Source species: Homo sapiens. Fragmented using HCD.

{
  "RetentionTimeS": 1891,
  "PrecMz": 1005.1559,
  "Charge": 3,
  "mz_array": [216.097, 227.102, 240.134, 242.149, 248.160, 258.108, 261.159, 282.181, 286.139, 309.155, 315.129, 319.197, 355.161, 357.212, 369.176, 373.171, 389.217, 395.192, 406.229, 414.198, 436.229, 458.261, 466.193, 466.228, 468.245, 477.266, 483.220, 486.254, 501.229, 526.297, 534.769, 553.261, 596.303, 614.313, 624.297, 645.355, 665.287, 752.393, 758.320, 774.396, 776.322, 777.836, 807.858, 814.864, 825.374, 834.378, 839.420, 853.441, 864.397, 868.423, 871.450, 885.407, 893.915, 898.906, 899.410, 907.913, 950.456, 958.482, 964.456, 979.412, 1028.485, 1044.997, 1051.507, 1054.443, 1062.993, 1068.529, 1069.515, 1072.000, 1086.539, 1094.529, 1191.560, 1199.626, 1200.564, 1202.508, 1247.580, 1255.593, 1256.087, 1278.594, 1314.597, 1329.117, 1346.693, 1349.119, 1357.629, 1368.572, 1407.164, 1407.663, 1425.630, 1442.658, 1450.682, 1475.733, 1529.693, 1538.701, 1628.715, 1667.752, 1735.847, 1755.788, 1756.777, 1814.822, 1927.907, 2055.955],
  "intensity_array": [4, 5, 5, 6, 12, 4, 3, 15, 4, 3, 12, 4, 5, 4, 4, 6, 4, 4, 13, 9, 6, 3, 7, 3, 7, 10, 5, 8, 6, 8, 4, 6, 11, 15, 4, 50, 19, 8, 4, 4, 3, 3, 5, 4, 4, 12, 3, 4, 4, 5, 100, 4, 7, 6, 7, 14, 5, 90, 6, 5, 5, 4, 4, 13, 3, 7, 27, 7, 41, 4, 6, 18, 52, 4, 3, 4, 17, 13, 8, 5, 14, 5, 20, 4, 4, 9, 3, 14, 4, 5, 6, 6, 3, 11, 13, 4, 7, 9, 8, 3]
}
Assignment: LSVGEQPDVTHDPYEFLQSPEPAASAKT (confident, 99%)
Modifications: none | Precursor mass error: +3.5 ppm | Share of listed intensity explained: 85% | Stretches of unproven order: P7-D8, T10-D12, P13-Y14, P22-A23, K27-T28
Marked peaks: 248.160 -> y2, 319.197 -> y3, 406.229 -> y4, 477.266 -> y5, 645.355 -> y7, 774.396 -> y8, 871.450 -> y9, 436.229 -> y9++, 958.482 -> y10, 1086.539 -> y11, 1199.626 -> y12, 1346.693 -> y13, 1475.733 -> y14, 1735.847 -> y16, 868.423 -> y16++, 1044.997 -> y19++, 1094.529 -> y20++, 1200.564 -> y22++, 1329.117 -> y24++, 1357.629 -> y25++, 1407.164 -> y26++, 1450.682 -> y27++, 357.212 -> b4, 486.254 -> b5, 614.313 -> b6, 1278.594 -> b12, 1538.701 -> b14, 1667.752 -> b15, 834.378 -> b15++, 1814.822 -> b16, 907.913 -> b16++, 1927.907 -> b17, 964.456 -> b17++, 2055.955 -> b18, 1028.485 -> b18++, 1072.000 -> b19++, 853.441 -> y9-H2O, 1068.529 -> y11-H2O, 1069.515 -> y11-NH3, 534.769 -> y11-H2O++, 1191.560 -> y22-H2O++, 1255.593 -> y23-H2O++, 1256.087 -> y23-NH3++, 1349.119 -> y25-NH3++, 282.181 -> b3-H2O, 468.245 -> b5-H2O, 596.303 -> b6-H2O, 825.374 -> b15-H2O++, 898.906 -> b16-H2O++, 1062.993 -> b19-H2O++, 458.261 -> a5, 216.097 -> internal QS, 227.102 -> internal PE, 240.134 -> internal PAA, 242.149 -> internal LQ, 258.108 -> internal EQ, 261.159 -> internal FL, 286.139 -> internal VGE, 315.129 -> internal GEQ, 355.161 -> internal EQP, 369.176 -> internal EPAA, 373.171 -> internal SVGE, 389.217 -> internal FLQ, 395.192 -> internal PEPA, 414.198 -> internal VGEQ, 466.228 -> internal PEPAA, 526.297 -> internal PAASAK, 553.261 -> internal YEFL, 665.287 -> internal PDVTHD, 899.410 -> b16-H2O++ 13C, 1407.663 -> y26++ 13C